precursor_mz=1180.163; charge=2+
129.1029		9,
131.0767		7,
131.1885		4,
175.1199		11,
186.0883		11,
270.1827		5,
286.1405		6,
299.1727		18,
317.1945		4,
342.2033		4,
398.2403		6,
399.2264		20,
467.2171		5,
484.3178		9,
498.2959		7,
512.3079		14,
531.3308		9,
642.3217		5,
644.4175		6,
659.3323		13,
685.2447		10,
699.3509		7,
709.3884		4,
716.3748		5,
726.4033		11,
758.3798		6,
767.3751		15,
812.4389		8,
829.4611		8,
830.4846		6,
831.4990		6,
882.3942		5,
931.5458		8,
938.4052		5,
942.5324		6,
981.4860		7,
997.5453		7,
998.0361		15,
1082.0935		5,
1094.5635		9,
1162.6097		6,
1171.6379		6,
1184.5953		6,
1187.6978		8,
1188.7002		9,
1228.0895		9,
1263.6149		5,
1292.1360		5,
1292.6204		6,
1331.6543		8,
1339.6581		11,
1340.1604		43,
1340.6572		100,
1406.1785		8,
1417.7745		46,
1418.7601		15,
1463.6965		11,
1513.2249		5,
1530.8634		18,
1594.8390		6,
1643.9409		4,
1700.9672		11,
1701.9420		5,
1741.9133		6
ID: ANLVNFGILPLILVDKGDYER
Reliability: 99%
Mods: none | Calculated monoisotopic mass: 2358.2947 Da | Matched intensity: 30% | Protein match: Aconitate hydratase A (DVU_1064, Q72D65) | Protein's organism: Nitratidesulfovibrio vulgaris | Stretches of unproven order: A1-N2, N5-F6, P10-I12, L13-V14, K16-E20
Ion assignments:
- 175.1199: y1
- 186.0883: b2
- 299.1727: b3
- 398.2403: b4
- 642.3217: b6-NH3
- 699.3509: b7-NH3
- 709.3884: y12++
- 716.3748: b7
- 767.3751: y6
- 812.4389: b8-NH3
- 829.4611: b8
- 882.3942: y7
- 942.5324: b9
- 1094.5635: y9
- 1171.6379: prec-NH3++
- 1417.7745: y12
- 1530.8634: y13
- 1643.9409: y14
- 1700.9672: y15

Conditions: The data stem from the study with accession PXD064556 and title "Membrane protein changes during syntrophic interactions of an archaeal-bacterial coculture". Organisms in this study: Nitratidesulfovibrio vulgaris str. Hildenborough and Methanococcus maripaludis S2. Sample conditions: material: whole cells; medium: CCMA medium, anaerobic, 37 °C; time: stationary phase. For digestion, trypsin was used. Setup: Orbitrap Exploris 480, HCD.